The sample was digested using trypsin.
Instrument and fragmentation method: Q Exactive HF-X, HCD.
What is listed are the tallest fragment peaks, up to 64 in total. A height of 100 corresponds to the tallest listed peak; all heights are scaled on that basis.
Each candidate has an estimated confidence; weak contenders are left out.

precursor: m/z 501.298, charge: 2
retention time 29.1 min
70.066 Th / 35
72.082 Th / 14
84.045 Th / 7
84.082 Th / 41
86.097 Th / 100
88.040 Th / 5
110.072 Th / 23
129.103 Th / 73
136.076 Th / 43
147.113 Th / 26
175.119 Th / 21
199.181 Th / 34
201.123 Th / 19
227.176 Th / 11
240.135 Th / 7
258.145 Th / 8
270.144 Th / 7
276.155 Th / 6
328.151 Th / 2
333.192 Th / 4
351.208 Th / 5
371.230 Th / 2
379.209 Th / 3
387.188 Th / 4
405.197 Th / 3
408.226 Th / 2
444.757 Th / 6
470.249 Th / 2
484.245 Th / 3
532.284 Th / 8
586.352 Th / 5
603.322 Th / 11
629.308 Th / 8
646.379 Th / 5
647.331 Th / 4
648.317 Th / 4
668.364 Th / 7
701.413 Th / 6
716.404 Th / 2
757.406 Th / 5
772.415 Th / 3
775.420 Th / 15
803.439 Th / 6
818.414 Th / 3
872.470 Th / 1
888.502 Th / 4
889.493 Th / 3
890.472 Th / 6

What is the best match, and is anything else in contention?
LLEKIEEK
ID confidence: 0.99

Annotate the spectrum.
84.045  Imm-E-H2O
84.082  Imm-K-NH3
86.097  Imm-L/I
129.103  y1-H2O
147.113  y1
199.181  a2
227.176  b2
258.145  y2-H2O
276.155  y2
371.230  int. LEK
379.209  y6-H2O^2+
387.188  y3-H2O
405.197  y3
444.757  y7^2+
646.379  y5
757.406  y6-H2O
775.420  y6
888.502  y7
Apparently also in the isolation window: ISSLASGNVR (2+), giving y1 175.119, b2 201.123, y5 532.284, y6 603.322, y7 716.404, y8 803.439, y9 890.472